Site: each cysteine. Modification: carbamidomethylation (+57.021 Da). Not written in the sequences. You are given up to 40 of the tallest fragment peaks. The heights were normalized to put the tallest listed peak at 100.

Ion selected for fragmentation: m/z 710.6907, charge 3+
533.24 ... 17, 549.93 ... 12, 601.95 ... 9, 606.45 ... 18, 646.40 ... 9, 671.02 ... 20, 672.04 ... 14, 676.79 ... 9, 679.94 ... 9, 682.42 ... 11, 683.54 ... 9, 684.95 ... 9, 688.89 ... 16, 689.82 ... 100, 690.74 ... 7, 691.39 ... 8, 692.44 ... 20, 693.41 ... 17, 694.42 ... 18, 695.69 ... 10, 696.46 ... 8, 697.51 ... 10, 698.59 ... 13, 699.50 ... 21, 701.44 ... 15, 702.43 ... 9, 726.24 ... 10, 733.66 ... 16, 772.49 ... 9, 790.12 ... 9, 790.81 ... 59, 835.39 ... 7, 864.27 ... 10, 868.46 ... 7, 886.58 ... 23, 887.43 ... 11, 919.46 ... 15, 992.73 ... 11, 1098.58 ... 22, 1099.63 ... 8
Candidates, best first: not identified
Measured neutral mass: 2129.050 Da

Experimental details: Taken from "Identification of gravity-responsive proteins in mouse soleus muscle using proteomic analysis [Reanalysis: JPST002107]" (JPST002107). Sample organism: Mus musculus. Sample conditions: strain: C57BL/6J; material: soleus muscle; treatment: hindlimb unloading. Proteins were digested with trypsin. Acquisition instrument: LTQ Orbitrap Elite. MS2 resolution: low (0.5 m/z tolerance).